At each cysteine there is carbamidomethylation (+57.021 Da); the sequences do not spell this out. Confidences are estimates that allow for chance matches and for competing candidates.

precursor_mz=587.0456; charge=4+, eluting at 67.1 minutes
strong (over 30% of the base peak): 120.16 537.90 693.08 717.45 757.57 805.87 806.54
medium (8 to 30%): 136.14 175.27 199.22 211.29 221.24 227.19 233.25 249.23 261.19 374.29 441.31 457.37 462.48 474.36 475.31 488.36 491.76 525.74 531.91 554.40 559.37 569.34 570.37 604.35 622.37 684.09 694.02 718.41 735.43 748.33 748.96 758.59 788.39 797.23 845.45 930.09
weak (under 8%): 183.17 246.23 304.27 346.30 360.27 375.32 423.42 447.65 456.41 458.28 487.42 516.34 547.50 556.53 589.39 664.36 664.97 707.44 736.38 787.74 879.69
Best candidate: LPYITFPEGSEEHKYLHER
Estimated confidence: secure
Lower-ranked matches: none
PTMs: none
Theoretical neutral mass: 2344.1488 Da
Error: +1.9 ppm
Backbone bonds with an ion: 15 of 18
Observed mass: 2344.153 Da
Order not fixed by the main ion series: L1-P2, S10-E11, E12-H13
Fragment assignments:
175.27: y1
304.27: y2
441.31: y3
221.24: y3 2+
554.40: y4
717.45: y5
845.45: y6
556.53: y8 2+
664.36: y10 2+
693.08: y11 2+
462.48: y11 3+
757.57: y12 2+
805.87: y13 2+
537.90: y13 3+
879.69: y14 2+
930.09: y15 2+
211.29: b2
374.29: b3
487.42: b4
735.43: b6
684.09: y11-H2O 2+
570.37: b5-H2O
183.17: a2
346.30: a3
707.44: a6
120.16: Imm-F
136.14: Imm-Y
375.32: b3 13C
718.41: y5 13C
736.38: b6 13C

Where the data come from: Biological source: Salmonella phage SPN3US. Recorded for this sample: material: cells; medium: M9CA medium with glucose. Digestion: trypsin. Recorded on Orbitrap Fusion Lumos. MS2 resolution: low (0.5 m/z tolerance).